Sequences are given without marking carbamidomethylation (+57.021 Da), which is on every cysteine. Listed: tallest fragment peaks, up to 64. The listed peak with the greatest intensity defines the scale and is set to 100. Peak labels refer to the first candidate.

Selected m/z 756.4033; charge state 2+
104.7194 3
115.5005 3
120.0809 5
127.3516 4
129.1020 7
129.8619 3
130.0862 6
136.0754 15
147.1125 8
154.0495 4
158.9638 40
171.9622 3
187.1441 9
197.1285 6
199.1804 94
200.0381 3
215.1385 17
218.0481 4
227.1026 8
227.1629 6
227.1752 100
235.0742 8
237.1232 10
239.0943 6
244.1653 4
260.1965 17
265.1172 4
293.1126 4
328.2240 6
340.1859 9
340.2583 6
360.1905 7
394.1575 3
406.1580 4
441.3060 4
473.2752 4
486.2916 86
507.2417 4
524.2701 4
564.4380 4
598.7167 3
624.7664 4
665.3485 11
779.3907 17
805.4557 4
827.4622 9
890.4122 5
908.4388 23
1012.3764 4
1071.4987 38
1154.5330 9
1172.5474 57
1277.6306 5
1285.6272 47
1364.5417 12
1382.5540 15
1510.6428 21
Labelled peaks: no ion series assigned
Peptide matches: not identified
Neutral mass: 1510.792 Da

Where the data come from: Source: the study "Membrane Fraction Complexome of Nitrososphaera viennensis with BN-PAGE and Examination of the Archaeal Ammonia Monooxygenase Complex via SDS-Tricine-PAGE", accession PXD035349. The specimen is from Nitrososphaera viennensis EN76. For digestion, trypsin was used. These spectra were measured on Q Exactive HF. Peaks come from MaxQuant's processed lists, in which most multiply charged fragments are given as 1+.